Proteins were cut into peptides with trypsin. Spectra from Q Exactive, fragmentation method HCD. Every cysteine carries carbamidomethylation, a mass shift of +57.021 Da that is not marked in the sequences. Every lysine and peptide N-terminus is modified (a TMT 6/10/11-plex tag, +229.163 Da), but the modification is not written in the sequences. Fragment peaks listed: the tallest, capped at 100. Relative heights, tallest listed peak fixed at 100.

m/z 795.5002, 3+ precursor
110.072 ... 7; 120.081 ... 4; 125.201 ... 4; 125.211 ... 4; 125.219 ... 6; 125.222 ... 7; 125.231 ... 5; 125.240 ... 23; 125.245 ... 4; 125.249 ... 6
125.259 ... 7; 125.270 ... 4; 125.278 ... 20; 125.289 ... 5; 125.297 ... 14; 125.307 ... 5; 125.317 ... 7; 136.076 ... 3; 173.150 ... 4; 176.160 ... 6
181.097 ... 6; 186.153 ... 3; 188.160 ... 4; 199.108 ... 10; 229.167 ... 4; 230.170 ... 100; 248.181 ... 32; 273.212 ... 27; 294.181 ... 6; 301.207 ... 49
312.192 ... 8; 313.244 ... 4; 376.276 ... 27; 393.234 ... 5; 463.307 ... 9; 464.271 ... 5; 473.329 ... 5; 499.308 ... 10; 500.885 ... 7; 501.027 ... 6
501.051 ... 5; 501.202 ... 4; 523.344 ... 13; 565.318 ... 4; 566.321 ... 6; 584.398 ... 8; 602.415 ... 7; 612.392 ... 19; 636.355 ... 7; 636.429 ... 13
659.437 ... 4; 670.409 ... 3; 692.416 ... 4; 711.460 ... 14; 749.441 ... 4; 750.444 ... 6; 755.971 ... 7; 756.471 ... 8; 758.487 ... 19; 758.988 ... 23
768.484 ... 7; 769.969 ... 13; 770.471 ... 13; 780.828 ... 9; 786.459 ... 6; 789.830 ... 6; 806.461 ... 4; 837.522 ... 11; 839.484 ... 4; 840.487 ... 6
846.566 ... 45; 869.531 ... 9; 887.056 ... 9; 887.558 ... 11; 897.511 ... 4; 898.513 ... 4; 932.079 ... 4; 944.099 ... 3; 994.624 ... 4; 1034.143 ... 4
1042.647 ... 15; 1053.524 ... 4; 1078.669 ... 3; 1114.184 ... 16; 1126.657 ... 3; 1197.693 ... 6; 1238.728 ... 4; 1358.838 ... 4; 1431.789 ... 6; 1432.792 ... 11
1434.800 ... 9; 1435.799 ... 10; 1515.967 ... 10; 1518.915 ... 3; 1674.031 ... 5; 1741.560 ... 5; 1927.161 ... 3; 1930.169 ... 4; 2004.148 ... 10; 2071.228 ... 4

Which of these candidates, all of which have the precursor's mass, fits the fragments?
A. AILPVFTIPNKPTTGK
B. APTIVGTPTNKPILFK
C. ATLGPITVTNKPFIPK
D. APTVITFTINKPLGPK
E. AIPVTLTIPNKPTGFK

B; APTIVGTPTNKPILFK.

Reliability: 99%
Peak annotations: 376.276 [y1], 523.344 [y2], 636.429 [y3], 846.566 [y5], 602.415 [y6^2], 659.437 [y7^2], 1515.967 [y9], 758.487 [y9^2], 1674.031 [y11], 837.522 [y11^2], 887.056 [y12^2], 1042.647 [y15^2], 301.207 [b1], 499.308 [b3], 612.392 [b4], 711.460 [b5], 768.484 [b6], 869.531 [b7], 769.969 [b11^2], 1034.143 [y15-NH3^2], 273.212 [a1], 584.398 [a4], 789.830 [prec-NH3^3], 294.181 [internal PTI-H2O], 312.192 [internal PTI], 670.409 [internal PTNK], 120.081 [imm F], 230.170 [intact tag], 758.988 [y9^2 isotope], 770.471 [b11^2 isotope], 887.558 [y12^2 isotope]
Apparently also in the isolation window: YATALFSAASK (2+), giving 463.307 [y2], 464.271 [b2], 565.318 [b3], 636.355 [b4], 692.416 [y5], 749.441 [b5], 839.484 [y6]